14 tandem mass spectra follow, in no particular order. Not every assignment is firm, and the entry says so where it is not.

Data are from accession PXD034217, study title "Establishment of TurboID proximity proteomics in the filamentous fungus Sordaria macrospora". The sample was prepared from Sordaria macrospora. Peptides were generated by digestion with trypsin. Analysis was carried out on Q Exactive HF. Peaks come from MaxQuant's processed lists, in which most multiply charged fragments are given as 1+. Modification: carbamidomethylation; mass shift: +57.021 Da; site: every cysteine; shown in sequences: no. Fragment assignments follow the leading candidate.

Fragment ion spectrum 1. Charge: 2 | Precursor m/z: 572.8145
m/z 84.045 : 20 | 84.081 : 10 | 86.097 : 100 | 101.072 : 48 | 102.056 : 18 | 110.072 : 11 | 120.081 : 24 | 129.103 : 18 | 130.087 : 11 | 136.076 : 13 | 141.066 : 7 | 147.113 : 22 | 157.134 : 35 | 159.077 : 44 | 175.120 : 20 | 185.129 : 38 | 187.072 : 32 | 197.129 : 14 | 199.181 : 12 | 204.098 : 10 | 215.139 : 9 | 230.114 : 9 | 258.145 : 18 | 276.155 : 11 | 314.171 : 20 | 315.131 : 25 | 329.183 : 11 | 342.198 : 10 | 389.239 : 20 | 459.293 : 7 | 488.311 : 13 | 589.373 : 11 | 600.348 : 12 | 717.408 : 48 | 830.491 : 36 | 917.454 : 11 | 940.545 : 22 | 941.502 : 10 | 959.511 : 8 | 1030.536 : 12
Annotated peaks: 147.113 y1 +K, 276.155 y2 +E, 389.239 y3 +L, 488.311 y4 +V, 717.408 y6 +TQ, 830.491 y7 +L, 187.072 b2 +DA, 315.131 b3 +Q, 129.103 y1-H2O, 130.087 y1-NH3, 258.145 y2-H2O, 940.545 y8-H2O, 159.077 a2, 197.129 int(LT-H2O), 215.139 int(LT), 230.114 int(TQ), 329.183 int(TQV), 84.045 immonium E-H2O, 84.081 immonium K-NH3, 86.097 immonium L/I, 101.072 immonium Q, 102.056 immonium E
Likeliest peptide: DAQLTQVLEK
Chance of being right: 0.99
Other possibilities: none in contention

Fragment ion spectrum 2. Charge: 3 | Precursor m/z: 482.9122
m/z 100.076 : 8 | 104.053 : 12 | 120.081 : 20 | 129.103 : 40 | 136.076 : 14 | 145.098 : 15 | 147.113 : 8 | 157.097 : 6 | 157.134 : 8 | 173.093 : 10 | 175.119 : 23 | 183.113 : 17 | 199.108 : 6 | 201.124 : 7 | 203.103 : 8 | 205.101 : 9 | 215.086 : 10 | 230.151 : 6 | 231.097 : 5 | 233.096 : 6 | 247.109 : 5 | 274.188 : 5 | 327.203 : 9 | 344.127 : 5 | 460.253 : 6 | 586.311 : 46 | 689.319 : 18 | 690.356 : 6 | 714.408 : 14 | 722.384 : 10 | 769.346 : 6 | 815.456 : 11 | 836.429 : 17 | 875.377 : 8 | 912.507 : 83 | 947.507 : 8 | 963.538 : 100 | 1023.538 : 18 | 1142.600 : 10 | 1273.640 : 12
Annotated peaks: 175.119 y1 +R, 586.311 y4 +PQW, 714.408 y5 +K, 815.456 y6 +T, 912.507 y7 +P, 1142.600 y9 +TE, 1273.640 y10 +M, 173.093 b2 +AT, 1023.538 y8-H2O, 145.098 a2, 327.203 int(PTK), 104.053 immonium M
Likeliest peptide: ATMTEPTKPQWR picked at isotope +1
Chance of being right: 0.99
Other possibilities: none in contention

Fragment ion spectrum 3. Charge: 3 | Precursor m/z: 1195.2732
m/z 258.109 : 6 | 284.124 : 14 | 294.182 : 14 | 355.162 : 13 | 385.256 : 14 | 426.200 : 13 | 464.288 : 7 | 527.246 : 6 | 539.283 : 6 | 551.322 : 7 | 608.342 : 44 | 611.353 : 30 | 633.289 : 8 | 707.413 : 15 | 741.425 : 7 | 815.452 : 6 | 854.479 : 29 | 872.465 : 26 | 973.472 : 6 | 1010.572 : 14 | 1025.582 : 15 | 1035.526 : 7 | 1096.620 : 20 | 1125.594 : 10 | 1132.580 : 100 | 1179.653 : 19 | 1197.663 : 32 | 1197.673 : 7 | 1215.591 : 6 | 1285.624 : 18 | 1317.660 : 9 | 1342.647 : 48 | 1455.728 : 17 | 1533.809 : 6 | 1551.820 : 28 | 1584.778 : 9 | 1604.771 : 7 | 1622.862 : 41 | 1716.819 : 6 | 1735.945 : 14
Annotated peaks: 294.182 y2 +FK, 464.288 y4 +GI, 551.322 y5 +S, 608.342 y6 +G, 707.413 y7 +V, 854.479 y8 +F, 1010.572 y10 +GV, 1125.594 y11 +D, 1285.624 y12 +C, 1342.647 y13 +G, 1455.728 y14 +L, 1584.778 y15 +E, 741.425 b7, 1025.582 b11, 1096.620 b12 +A, 1197.663 b13 +T, 1551.820 b17, 1622.862 b18 +A, 1735.945 b19 +L, 1179.653 b13-H2O, 1533.809 b17-H2O, 258.109 int(ADA), 284.124 int(PAD), 355.162 int(PADA), 426.200 int(PADAA), 539.283 int(PADAAL)
Likeliest peptide: LPVVNFAAGGVATPADAALMMELGCDGVFVGSGIFK picked at isotope +2
Chance of being right: 0.99
Other possibilities: none in contention

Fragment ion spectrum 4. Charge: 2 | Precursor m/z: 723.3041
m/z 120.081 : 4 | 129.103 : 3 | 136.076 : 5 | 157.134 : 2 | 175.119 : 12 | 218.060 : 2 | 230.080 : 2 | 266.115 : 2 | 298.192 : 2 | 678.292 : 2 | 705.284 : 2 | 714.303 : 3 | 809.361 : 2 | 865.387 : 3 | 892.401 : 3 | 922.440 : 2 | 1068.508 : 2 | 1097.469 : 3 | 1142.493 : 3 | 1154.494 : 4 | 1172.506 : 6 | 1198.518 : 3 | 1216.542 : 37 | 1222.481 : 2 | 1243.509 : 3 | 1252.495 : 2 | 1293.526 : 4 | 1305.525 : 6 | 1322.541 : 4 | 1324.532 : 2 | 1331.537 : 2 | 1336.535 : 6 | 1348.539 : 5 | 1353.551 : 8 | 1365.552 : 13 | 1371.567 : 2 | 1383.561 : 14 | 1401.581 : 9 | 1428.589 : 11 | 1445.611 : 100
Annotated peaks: no assignments
Likeliest peptide: not identified

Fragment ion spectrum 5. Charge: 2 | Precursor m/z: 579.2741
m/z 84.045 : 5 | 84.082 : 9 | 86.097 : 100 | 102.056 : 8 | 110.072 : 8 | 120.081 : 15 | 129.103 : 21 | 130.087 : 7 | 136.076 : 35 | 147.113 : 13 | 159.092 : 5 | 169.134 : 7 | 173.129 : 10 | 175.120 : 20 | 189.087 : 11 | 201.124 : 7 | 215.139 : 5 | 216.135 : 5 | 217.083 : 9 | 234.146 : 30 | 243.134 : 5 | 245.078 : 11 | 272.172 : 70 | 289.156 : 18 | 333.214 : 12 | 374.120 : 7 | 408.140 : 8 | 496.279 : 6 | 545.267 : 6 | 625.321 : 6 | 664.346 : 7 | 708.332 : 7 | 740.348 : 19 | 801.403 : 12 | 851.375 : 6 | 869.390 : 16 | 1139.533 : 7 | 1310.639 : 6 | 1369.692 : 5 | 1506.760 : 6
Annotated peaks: 147.113 y1 +K, 234.146 y2 +S, 333.214 y3 +V, 496.279 y4 +Y, 625.321 y5 +E, 740.348 y6 +D, 869.390 y7 +E, 289.156 b2 +(fo)-FL, 129.103 y1-H2O, 130.087 y1-NH3, 216.135 y2-H2O, 851.375 y7-H2O, 215.139 int(LE-CO), 217.083 int(ED-CO), 243.134 int(LE), 245.078 int(ED), 374.120 int(EDE), 408.140 int(DEY), 84.045 immonium E-H2O, 84.082 immonium K-NH3, 86.097 immonium L/I, 102.056 immonium E, 120.081 immonium F, 136.076 immonium Y
Likeliest peptide: (fo)-FLEDEYVSK
Chance of being right: 0.80
Other possibilities: another sequence or form (prob. 0.20)

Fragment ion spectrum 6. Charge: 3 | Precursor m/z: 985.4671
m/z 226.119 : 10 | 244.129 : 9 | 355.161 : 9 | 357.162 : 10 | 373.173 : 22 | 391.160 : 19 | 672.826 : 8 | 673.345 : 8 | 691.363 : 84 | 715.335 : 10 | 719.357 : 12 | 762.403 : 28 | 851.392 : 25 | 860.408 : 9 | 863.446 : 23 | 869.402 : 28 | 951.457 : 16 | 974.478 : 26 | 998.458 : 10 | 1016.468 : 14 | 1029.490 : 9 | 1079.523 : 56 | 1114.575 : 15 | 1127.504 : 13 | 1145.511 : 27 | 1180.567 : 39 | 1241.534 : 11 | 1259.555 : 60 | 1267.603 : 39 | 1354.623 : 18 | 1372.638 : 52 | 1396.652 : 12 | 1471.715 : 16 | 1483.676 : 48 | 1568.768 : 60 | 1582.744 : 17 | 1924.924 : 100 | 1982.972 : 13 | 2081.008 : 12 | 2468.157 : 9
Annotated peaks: 691.363 y7, 762.403 y8 +A, 863.446 y9 +T, 1079.523 y11 +ST(fo), 1180.567 y12 +T, 1267.603 y13 +S, 1396.652 y14 +E, 1483.676 y15 +S, 1582.744 y16 +V, 869.402 b8, 1016.468 b9 +F, 1145.511 b10 +E, 1259.555 b11 +N, 1372.638 b12 +I, 1471.715 b13 +V, 974.478 y10-H2O, 851.392 b8-H2O, 998.458 b9-H2O, 1127.504 b10-H2O, 1241.534 b11-H2O, 1354.623 b12-H2O, 226.119 int(PQ), 244.129 int(DK), 373.173 int(PTSS), 391.160 int(FEN)
Likeliest peptide: EGDDKPQVFENIVSESTST(fo)TAPTSSATK
Chance of being right: 0.25
Other possibilities: EGDDKPQVFENIVSESTS(fo)TTAPTSSATK (prob. 0.10); another sequence or form (prob. 0.65)
Localization is not certain.

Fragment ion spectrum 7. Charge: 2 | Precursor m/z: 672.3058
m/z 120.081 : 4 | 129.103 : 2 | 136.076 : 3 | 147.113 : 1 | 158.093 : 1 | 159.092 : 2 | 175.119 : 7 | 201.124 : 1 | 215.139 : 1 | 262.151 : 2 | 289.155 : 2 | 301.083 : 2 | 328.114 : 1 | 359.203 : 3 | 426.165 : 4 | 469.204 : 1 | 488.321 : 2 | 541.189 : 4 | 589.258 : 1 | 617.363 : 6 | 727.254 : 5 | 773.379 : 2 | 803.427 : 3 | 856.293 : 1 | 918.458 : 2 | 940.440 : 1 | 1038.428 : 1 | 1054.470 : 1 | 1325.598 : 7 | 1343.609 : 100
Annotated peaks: 175.119 y1 +R, 262.151 y2 +S, 158.093 y1-NH3, 1343.609 precursor
Likeliest peptide: AKRDMEAEISR plus a calcium ion in place of two protons (+37.947 Da), site not determined
Chance of being right: 0.40
Other possibilities: M(ox)DRANFTTTDR (prob. 0.20); another sequence or form (prob. 0.40)
More than one peptide fits the precursor and some of the fragments.

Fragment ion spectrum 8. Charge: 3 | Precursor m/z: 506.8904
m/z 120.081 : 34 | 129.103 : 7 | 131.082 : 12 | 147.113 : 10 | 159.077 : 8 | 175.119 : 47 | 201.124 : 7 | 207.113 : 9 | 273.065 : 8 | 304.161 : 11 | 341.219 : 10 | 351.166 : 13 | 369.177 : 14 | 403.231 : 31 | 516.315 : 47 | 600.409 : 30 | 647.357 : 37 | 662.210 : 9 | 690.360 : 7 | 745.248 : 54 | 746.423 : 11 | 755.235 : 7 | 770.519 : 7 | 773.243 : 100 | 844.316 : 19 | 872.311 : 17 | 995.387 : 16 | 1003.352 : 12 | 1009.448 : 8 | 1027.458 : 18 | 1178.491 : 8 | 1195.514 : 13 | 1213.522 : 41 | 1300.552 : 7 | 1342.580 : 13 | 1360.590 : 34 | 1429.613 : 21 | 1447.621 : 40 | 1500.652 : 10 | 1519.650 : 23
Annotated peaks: 175.119 y1 +R, 304.161 y2 +E, 403.231 y3 +V, 516.315 y4 +L, 647.357 y5 +M, 746.423 y6 +V, 1213.522 y11, 1360.590 y12 +F, 1447.621 y13 +S, 159.077 b2 +AS, 773.243 b8, 872.311 b9 +V, 1003.352 b10 +M, 1195.514 y11-H2O, 1342.580 y12-H2O, 1429.613 y13-H2O, 755.235 b8-H2O, 131.082 a2, 745.248 a8, 844.316 a9, 120.081 immonium F
Likeliest peptide: ASFGEGGEVMLVER with a calcium ion in place of two protons (+37.947 Da); the site is not settled
Chance of being right: 0.90
Other possibilities: none in contention

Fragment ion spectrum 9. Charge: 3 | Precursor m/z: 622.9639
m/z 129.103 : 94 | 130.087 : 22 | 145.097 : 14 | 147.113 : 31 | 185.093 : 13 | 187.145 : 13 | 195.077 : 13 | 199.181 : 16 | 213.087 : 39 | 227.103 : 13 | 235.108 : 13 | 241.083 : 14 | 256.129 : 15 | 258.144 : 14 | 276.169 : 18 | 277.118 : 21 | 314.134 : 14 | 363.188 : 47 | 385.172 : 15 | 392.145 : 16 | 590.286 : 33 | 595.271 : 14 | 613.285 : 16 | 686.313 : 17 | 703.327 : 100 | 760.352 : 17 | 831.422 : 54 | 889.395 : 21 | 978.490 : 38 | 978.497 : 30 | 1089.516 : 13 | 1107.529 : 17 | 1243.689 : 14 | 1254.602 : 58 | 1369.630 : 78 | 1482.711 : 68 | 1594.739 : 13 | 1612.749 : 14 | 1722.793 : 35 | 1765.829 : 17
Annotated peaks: 147.113 y1 +K, 363.188 y3 +SE, 703.327 y6 +NPE, 831.422 y7 +K, 978.490 y8 +F, 1107.529 y9 +E, 1254.602 y10 +F, 1369.630 y11 +D, 1482.711 y12 +I, 1765.829 y15 +ATE(-h2o), 385.172 b4, 613.285 b6 +ID, 760.352 b7 +F, 889.395 b8 +E, 129.103 y1-H2O, 130.087 y1-NH3, 258.144 y2-H2O, 1089.516 y9-H2O, 256.129 b3-H2O, 595.271 b6-H2O, 145.097 a2, 185.093 int(TE(-h2o)-CO), 195.077 int(TE(-h2o)-H2O), 213.087 int(TE(-h2o)), 227.103 int(PE), 276.169 int(FK), 277.118 int(FE), 314.134 int(PES), 392.145 int(DFE)
Likeliest peptide: TATE(-h2o)IDFEFKNPESEK
Chance of being right: 0.25
Other possibilities: T(-h2o)ATEIDFEFKNPESEK (prob. 0.25); TAT(-h2o)EIDFEFKNPESEK (prob. 0.25); TATEID(-h2o)FEFKNPESEK (prob. 0.15)
Localization is not certain.

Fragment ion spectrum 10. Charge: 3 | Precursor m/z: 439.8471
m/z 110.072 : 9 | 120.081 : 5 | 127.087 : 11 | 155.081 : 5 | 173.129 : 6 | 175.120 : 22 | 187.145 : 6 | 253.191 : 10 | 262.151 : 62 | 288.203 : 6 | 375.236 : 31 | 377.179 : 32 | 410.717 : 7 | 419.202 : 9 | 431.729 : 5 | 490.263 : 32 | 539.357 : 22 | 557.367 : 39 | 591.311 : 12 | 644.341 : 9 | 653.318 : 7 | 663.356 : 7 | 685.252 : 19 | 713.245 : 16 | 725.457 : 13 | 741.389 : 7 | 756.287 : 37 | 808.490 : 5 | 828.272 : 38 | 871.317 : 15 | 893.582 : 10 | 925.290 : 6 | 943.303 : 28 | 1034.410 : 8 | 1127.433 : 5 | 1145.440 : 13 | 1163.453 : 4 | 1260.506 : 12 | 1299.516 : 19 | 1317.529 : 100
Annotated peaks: 175.120 y1 +R, 288.203 y2 +I, 375.236 y3 +S, 490.263 y4 +D, 1034.410 y8, 1163.453 y9 +E, 1260.506 y10 +P, 155.081 b2 +GP, 713.245 b6, 828.272 b7 +D, 943.303 b8 +D, 1145.440 y9-H2O, 925.290 b8-H2O, 127.087 a2, 685.252 a6, 1317.529 precursor
Likeliest peptide: GPEYVEDDSIR with a calcium ion in place of two protons (+37.947 Da) (unlocalised)
Chance of being right: 0.90
Other possibilities: none in contention

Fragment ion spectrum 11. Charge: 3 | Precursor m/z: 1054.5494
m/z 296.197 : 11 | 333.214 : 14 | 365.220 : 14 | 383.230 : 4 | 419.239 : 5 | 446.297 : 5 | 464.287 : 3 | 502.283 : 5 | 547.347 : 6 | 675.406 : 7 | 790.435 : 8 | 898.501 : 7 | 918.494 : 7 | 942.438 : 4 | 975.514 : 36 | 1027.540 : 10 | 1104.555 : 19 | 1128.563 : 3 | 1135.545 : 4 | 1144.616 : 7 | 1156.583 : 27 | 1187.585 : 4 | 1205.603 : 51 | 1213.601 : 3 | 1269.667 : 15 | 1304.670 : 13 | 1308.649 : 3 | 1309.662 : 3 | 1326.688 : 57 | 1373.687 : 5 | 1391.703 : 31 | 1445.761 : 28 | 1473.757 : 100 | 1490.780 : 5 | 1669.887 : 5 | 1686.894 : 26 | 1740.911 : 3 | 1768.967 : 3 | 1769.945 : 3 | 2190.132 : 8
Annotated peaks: 333.214 y3 +SVK, 446.297 y4 +L, 547.347 y5 +T, 675.406 y6 +Q, 790.435 y7 +D, 918.494 y8 +Q, 975.514 y9 +G, 1104.555 y10 +E, 1205.603 y11 +T, 1304.670 y12 +V, 1391.703 y13 +S, 1490.780 y14 +V, 1686.894 y16 +PV, 502.283 b4, 898.501 b7 +PWI, 1027.540 b8 +E, 1156.583 b9 +E, 1269.667 b10 +L, 1326.688 b11 +G, 1473.757 b12 +F, 1669.887 b14 +PV, 1187.585 y11-H2O, 1373.687 y13-H2O, 1309.662 b11-NH3, 1445.761 a12, 296.197 int(PVV), 383.230 int(PVVS)
Likeliest peptide: TIMRPWIEELGFPVVSVTEGQDQTLSVK picked at isotope +2
Chance of being right: 0.99
Other possibilities: none in contention

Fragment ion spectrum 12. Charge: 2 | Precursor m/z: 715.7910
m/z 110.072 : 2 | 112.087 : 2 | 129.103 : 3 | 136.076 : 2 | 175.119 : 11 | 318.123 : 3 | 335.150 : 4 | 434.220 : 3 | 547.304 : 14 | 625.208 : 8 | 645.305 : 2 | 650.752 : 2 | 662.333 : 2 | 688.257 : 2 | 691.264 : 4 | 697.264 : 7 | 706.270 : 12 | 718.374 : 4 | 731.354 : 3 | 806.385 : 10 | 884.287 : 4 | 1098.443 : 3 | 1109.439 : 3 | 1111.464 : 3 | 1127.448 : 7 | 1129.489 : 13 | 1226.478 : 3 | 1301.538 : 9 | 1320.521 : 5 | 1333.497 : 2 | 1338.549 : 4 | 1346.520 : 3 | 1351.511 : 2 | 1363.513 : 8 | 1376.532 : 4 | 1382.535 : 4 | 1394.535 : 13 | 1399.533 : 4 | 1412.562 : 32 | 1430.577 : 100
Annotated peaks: 175.119 y1 +R, 335.150 y2 +C, 434.220 y3 +V, 547.304 y4 +L, 662.333 y5 +D, 806.385 y7 +GS, 1129.489 y10 +SVD(na), 1301.538 y12 +GD, 625.208 b6, 884.287 b9 +GSD, 318.123 y2-NH3, 645.305 y5-NH3, 731.354 y6-H2O, 112.087 immonium R-NH3
Likeliest peptide: EGDSVDGSDLVCR plus a sodium ion in place of a proton (+21.982 Da), site not determined
Chance of being right: 0.90
Other possibilities: none in contention

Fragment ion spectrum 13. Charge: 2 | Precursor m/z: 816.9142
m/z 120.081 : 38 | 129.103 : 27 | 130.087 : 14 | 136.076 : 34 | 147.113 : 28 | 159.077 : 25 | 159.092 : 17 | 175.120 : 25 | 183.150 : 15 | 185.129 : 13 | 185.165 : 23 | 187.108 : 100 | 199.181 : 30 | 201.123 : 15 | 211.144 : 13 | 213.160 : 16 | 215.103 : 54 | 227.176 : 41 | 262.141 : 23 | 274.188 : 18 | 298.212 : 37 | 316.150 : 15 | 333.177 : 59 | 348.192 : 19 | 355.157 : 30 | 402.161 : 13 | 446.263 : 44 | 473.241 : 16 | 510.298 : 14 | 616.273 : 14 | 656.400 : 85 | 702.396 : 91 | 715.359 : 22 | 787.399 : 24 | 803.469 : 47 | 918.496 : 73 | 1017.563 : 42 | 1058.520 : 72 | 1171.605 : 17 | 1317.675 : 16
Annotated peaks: 147.113 y1 +K, 262.141 y2 +D, 333.177 y3 +A, 446.263 y4 +I, 656.400 y6 +PI, 803.469 y7 +F, 918.496 y8 +D, 1017.563 y9 +V, 1317.675 y12 +GS(fo)Q, 215.103 b2 +DV, 316.150 b3 +T, 129.103 y1-H2O, 130.087 y1-NH3, 187.108 a2, 159.077 int(TG), 183.150 int(PI-CO), 185.129 int(IA), 199.181 int(II-CO), 201.123 int(VT), 211.144 int(PI), 227.176 int(II), 298.212 int(IIA), 402.161 int(TGS(fo)Q), 473.241 int(DFPI), 120.081 immonium F
Likeliest peptide: DVTGS(fo)QVDFPIIADK
Chance of being right: 0.85
Other possibilities: another sequence or form (prob. 0.15)

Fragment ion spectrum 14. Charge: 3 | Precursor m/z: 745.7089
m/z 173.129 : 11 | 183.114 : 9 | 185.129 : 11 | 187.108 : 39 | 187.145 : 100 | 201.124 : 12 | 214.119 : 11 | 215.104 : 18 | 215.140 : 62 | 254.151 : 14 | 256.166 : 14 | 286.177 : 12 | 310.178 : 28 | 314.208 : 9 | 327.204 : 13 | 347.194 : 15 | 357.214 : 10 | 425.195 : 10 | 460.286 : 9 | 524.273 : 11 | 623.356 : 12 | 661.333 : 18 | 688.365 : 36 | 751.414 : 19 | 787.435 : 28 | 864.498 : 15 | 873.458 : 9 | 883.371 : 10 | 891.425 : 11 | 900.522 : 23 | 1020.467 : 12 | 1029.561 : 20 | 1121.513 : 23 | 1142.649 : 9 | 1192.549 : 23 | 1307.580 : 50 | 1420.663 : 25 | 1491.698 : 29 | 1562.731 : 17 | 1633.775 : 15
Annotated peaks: 347.194 y3 +AEK, 688.365 y6 +NNI, 787.435 y7 +V, 900.522 y8 +L, 1029.561 y9 +E, 1142.649 y10 +L, 215.104 b2 +DV, 187.108 a2, 327.204 int(LVN)
Likeliest peptide: DVETAGLNMCLELVNNIAEK picked at isotope +2
Chance of being right: 0.85
Other possibilities: another sequence or form (prob. 0.15)